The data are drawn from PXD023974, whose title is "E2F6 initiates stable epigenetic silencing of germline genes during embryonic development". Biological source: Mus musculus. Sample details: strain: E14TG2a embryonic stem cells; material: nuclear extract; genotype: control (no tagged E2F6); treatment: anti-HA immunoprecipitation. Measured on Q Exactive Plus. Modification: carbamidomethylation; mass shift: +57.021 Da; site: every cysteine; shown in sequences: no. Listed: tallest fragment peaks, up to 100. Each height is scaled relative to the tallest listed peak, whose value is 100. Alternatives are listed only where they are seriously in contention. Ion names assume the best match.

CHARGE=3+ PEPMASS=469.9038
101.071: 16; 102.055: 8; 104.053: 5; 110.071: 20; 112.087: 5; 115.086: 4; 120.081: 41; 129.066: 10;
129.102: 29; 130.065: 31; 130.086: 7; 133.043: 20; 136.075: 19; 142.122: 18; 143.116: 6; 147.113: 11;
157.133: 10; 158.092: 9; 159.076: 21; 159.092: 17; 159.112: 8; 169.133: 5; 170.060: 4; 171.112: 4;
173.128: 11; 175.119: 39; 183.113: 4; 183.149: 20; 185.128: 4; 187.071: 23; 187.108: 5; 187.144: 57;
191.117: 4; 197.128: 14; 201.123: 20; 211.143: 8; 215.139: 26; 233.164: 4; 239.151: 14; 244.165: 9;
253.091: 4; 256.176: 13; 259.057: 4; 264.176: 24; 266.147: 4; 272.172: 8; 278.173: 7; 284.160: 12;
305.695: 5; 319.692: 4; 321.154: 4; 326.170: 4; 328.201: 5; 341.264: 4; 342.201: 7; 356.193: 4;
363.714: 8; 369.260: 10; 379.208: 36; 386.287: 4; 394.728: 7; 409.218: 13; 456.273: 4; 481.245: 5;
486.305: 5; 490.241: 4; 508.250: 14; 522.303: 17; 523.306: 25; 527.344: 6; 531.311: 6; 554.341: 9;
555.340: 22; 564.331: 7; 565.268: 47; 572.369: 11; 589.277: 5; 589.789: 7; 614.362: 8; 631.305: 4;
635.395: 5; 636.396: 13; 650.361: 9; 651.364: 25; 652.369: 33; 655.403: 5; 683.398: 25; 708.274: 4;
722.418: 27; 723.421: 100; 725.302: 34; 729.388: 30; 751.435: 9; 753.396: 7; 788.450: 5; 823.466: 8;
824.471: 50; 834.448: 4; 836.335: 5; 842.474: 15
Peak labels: Q immonium 101.071, E immonium 102.055, R-NH3 immonium 112.087, b2-NH3++ 120.081, C(cam) immonium 133.043, y1-NH3+ 158.092, W immonium 159.092, y1+ 175.119, b2-NH3+ 239.151, b2+ 256.176, b4++ 278.173, a3+ 341.264, b5++ 342.201, b3+ 369.260, y3+ 379.208, int RLW 456.273, y4-H2O+ 490.241, y4+ 508.250, a4+ 527.344, b4+ 555.340, y5+ 565.268, a5+ 655.403, b5+ 683.398, y6-NH3+ 708.274, y6+ 725.302, y7-NH3+ 836.335
Proposed sequence: VRLWQCGEGFR
Posterior probability: 0.99
Modifications: only the fixed ones; Elemental formula: C62H94N20O16S; Calculated mass: 1406.6877 Da; Backbone bonds with an ion: 8 of 10; From protein: U3 small nucleolar RNA-interacting protein 2 (Rrp9, Q91WM3); Location: 400-410; Measured neutral mass: 1406.690 Da; Order not shown by the fragments: V1-R2, G9-F10